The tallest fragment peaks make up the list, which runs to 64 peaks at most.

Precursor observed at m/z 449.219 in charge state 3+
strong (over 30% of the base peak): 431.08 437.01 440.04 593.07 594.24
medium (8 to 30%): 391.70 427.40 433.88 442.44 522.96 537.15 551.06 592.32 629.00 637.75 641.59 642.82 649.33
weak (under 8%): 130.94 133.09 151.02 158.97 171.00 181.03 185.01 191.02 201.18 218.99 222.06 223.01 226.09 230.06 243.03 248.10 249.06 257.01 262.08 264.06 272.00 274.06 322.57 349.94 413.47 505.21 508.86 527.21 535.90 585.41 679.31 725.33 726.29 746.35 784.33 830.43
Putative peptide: ASNGDAWVEAHGK(+4.03) (very high)
Modified residues: a SILAC label on K13
Monoisotopic mass: 1344.6360 Da
Explained intensity: 28%
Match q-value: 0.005
Source protein: Stress-70 protein, mitochondrial (HSPA9, P38646)
Position in protein: 147-159
Precursor neutral mass: 1344.635 Da
Order not shown by the fragments: D5-W7, V8-K13
Annotation:
- 322.57: y6^2
- 508.86: y9^2
- 537.15: y10^2
- 594.24: y11^2
- 637.75: y12^2
- 527.21: y5-H2O
- 442.44: y8-H2O^2
- 585.41: y11-H2O^2
- 629.00: y12-H2O^2

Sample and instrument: The analysed material came from Homo sapiens. Experimental condition: strain: Flp-In T-REx 293; material: cells; time: 3 h induction. Digestion was done with trypsin. Acquisition instrument: LTQ Orbitrap Elite. Fragments were measured at unit resolution, so match them within 0.5 m/z.